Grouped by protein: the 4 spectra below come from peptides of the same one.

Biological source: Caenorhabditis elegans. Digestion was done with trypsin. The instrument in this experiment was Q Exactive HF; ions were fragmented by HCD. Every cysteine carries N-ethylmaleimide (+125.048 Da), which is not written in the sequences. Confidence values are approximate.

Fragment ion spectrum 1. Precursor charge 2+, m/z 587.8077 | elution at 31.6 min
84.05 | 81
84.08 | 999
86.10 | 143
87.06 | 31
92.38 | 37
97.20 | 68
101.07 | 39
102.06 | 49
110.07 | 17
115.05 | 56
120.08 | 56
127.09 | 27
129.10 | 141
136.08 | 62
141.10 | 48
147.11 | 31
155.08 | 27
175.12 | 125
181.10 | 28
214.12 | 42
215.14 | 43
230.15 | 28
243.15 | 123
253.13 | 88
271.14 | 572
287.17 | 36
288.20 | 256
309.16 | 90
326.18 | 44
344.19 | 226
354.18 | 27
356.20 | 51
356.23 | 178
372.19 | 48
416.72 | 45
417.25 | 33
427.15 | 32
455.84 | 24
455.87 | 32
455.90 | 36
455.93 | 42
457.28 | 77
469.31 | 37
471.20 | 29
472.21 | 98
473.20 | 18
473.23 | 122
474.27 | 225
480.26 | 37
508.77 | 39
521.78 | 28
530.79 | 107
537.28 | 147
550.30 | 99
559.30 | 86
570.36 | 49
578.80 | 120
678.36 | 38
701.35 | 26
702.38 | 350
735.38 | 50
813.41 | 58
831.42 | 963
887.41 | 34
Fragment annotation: 175.12 -> y1, 288.20 -> y2, 417.25 -> y3, 474.27 -> y4, 702.38 -> y6, 831.42 -> y7, 537.28 -> y8++, 344.19 -> b2, 473.23 -> b3, 701.35 -> b5, 887.41 -> b7, 813.41 -> y7-H2O, 326.18 -> b2-H2O, 578.80 -> precursor-H2O++, 354.18 -> internal K[GG]E-H2O, 372.19 -> internal K[GG]E, 84.05 -> E-H2O immonium, 86.10 -> L/I immonium, 102.06 -> E immonium
Proposed peptide: TK[GG]EDLGEIR, 99%

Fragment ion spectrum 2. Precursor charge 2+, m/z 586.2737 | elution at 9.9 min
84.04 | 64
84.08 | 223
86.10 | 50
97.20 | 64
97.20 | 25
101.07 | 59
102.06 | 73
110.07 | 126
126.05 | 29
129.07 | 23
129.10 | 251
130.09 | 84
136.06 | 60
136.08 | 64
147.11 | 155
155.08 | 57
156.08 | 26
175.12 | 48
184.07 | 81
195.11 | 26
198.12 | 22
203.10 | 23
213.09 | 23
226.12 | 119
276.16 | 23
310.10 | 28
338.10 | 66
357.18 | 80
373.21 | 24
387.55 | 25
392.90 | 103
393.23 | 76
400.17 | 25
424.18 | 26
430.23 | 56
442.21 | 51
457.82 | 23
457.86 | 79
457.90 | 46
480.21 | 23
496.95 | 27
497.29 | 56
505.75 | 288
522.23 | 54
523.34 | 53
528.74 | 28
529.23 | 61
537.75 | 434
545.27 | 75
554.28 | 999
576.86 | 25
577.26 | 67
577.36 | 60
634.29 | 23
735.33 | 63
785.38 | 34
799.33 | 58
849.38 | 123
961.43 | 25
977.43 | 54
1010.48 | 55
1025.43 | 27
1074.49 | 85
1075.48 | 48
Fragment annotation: 147.11 -> y1, 276.16 -> y2, 373.21 -> y3, 430.23 -> y4, 577.26 -> y5, 634.29 -> y6, 735.33 -> y7, 849.38 -> y8, 977.43 -> y9, 1074.49 -> y10, 537.75 -> y10++, 195.11 -> b2, 799.33 -> b8, 1025.43 -> b10, 129.10 -> y1-H2O, 130.09 -> y1-NH3, 785.38 -> y8-CH4SO, 480.21 -> y9-H2O++, 505.75 -> y10-CH4SO++, 528.74 -> y10-H2O++, 529.23 -> y10-NH3++, 961.43 -> b10-CH4SO, 554.28 -> precursor-CH4SO++, 84.04 -> E-H2O immonium, 84.08 -> K-NH3 immonium, 101.07 -> Q immonium, 102.06 -> E immonium
Proposed peptide: PPQNTGM[Oxidation]GPEK, 99%

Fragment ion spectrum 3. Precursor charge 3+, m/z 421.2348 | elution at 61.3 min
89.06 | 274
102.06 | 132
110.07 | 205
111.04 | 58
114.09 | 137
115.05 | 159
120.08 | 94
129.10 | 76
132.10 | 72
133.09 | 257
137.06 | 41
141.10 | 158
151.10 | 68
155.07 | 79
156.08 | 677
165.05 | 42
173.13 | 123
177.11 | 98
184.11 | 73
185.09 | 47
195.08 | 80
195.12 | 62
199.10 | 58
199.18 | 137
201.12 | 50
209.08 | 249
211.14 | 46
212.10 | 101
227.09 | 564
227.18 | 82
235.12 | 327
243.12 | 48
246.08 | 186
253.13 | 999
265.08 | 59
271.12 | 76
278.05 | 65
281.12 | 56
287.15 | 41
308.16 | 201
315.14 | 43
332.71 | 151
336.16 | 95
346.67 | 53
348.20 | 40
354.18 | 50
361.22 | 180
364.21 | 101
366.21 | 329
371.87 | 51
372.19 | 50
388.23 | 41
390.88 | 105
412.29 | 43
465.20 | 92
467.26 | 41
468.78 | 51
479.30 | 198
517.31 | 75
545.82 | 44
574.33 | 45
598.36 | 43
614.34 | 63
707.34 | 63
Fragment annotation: 156.08 -> y1, 253.13 -> y2, 366.21 -> y3, 479.30 -> y4, 361.22 -> y5++, 574.33 -> y9++, 212.10 -> b2, 235.12 -> y2-H2O, 348.20 -> y3-H2O, 195.08 -> b2-NH3, 281.12 -> b3-H2O, 184.11 -> a2, 598.36 -> internal LEK[GG]L, 102.06 -> E immonium, 110.07 -> H immonium
Proposed peptide: NPSLEK[GG]LLPH, 99%

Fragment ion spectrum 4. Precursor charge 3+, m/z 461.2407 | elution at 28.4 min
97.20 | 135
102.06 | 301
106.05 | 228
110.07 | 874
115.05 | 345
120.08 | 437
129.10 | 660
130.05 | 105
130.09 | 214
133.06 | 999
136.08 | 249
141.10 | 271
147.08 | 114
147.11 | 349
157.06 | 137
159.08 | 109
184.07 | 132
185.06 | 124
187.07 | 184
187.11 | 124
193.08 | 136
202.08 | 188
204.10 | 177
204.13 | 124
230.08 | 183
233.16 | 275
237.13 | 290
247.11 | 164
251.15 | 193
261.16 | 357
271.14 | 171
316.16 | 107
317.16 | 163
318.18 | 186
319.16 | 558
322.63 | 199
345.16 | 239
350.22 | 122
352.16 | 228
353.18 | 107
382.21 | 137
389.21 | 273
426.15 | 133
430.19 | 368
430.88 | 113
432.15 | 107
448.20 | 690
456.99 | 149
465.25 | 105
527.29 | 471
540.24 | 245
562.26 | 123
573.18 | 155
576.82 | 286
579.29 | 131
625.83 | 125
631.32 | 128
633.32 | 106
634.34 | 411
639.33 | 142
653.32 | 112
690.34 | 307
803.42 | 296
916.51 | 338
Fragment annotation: 147.11 -> y1, 319.16 -> y3, 448.20 -> y4, 690.34 -> y5, 803.42 -> y6, 916.51 -> y7, 527.29 -> y8++, 576.82 -> y9++, 634.34 -> y10++, 230.08 -> b2, 579.29 -> b5, 129.10 -> y1-H2O, 130.09 -> y1-NH3, 430.19 -> y4-H2O, 625.83 -> y10-NH3++, 562.26 -> b5-NH3, 202.08 -> a2, 350.22 -> internal VHL, 352.16 -> internal DVH, 465.25 -> internal DVHL, 102.06 -> E immonium, 110.07 -> H immonium
Proposed peptide: NDVHLIK[GG]EGDK, 99%

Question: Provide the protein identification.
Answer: Large ribosomal subunit protein uL10 (rplp-0, Q93572).

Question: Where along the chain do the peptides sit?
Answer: NPSLEKLLPH (72-81), TKEDLGEIR (91-99), PPQNTGMGPEK (124-134), NDVHLIKEGDK (156-166).

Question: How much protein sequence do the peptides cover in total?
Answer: Coverage 13% (41/312 residues).